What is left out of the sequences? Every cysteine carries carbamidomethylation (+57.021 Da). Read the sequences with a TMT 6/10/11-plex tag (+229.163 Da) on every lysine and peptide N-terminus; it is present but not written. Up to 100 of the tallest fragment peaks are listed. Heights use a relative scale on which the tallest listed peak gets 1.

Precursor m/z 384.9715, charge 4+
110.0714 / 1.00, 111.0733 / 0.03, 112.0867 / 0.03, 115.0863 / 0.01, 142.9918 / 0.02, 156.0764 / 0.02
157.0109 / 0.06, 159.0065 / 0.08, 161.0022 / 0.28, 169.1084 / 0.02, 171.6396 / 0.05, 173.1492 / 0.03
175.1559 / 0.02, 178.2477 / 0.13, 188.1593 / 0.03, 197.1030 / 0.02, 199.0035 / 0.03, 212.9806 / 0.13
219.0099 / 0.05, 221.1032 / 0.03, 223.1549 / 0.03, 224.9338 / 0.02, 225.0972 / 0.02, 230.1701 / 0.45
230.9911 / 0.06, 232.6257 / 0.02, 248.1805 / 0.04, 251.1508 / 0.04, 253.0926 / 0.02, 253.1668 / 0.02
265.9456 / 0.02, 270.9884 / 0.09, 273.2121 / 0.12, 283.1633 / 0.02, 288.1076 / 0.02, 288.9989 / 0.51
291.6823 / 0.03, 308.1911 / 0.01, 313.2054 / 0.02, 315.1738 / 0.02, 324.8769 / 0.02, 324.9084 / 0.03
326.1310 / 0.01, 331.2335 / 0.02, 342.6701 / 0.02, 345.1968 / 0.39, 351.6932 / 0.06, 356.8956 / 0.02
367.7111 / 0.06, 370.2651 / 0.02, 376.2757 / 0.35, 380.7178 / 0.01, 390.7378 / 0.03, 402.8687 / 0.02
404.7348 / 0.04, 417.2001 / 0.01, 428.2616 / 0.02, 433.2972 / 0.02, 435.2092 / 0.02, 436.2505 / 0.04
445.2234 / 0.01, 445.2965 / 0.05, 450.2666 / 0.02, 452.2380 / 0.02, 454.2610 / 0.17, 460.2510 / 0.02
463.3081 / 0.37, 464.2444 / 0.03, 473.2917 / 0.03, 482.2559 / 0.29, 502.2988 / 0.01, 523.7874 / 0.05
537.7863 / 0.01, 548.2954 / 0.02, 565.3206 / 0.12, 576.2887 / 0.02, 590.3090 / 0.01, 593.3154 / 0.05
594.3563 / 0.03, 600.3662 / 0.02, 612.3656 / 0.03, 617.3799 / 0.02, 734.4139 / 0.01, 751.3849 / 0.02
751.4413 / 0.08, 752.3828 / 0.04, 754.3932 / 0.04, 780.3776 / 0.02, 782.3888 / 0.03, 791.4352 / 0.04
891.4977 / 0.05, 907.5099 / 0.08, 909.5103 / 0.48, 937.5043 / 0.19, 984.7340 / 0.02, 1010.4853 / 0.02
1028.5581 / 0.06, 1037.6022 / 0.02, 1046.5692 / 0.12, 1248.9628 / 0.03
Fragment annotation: 376.2757 [y1]; 463.3081 [y2]; 600.3662 [y3]; 345.1968 [b1]; 482.2559 [b2]; 751.4413 [b4]; 251.1508 [b4(3+)]; 404.7348 [b5(2+)]; 937.5043 [b6]; 537.7863 [b7(2+)]; 445.2965 [y2-H2O]; 223.1549 [y2-H2O(2+)]; 291.6823 [y3-H2O(2+)]; 1037.6022 [y7-H2O]; 464.2444 [b2-H2O]; 232.6257 [b2-H2O(2+)]; 734.4139 [b4-NH3]; 367.7111 [b4-NH3(2+)]; 791.4352 [b5-NH3]; 460.2510 [b6-H2O(2+)]; 454.2610 [a2]; 909.5103 [a6]; 380.7178 [precursor-NH3(4+)]; 197.1030 [int HS-CO]; 225.0972 [int HS]; 110.0714 [imm H]; 112.0867 [imm R-NH3]; 230.1701 [tag ion]; 111.0733 [imm H+i]
Hits:
  DHLRGEHSK (confidence 99%)
PTMs: only the fixed ones; Calculated mass: 1535.8574 Da; Precursor error: -0.3 ppm; Bond coverage: 7 of 8; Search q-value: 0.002; Species: Homo sapiens; Residues the ladder does not order: L3-R4

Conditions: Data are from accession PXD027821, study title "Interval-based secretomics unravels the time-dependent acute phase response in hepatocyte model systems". Species: Homo sapiens. Enzyme used for proteolysis: trypsin. Measured on Q Exactive.